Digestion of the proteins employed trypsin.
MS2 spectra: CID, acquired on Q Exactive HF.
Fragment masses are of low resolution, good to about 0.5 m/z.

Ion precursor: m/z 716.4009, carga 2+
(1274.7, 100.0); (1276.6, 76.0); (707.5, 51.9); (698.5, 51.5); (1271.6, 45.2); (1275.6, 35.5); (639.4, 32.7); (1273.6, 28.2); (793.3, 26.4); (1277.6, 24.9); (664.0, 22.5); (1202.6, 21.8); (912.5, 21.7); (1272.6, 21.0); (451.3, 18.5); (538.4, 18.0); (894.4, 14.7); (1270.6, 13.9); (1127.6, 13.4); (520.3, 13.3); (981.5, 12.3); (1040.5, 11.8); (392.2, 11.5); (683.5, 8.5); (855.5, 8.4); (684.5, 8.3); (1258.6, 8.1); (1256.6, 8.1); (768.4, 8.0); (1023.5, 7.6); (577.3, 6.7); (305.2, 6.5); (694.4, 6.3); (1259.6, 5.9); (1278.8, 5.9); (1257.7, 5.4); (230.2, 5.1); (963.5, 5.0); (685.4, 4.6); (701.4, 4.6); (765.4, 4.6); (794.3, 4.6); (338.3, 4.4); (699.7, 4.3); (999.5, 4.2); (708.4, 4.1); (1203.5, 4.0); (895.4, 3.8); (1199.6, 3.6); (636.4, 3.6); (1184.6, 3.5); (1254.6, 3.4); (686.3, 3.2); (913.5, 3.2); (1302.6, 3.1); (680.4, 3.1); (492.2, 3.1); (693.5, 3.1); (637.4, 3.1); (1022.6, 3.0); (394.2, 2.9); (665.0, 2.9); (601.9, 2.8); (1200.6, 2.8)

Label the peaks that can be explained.
* 392.2 = b1+
* 451.3 = y1+
* 520.3 = b2+
* 538.4 = y2+
* 577.3 = b3+
* 636.4 = a4+
* 639.4 = y3+
* 707.5 = p-H2O++
* 765.4 = a5+
* 768.4 = y4+
* 793.3 = b5+
* 794.3 = b5+ isotope
* 855.5 = y5+
* 894.4 = b6+
* 912.5 = y6+
* 913.5 = y6+ isotope
* 963.5 = b7-H2O+
* 981.5 = b7+
* 1022.6 = y7-H2O+
* 1023.5 = y7-NH3+
* 1040.5 = y7+

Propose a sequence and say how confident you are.
[TMTpro]-SQGSETSK[TMTpro] (confidence 99%)

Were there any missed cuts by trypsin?
No site was missed.

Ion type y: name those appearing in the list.
y1, y2, y3, y4, y5, y6 and y7.

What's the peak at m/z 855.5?
It is y5+ at m/z 855.5: the last 5 residues (SETSK), charge 1+.

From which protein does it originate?
DNA endonuclease RBBP8 (RBBP8, Q99708), residues 506 to 513.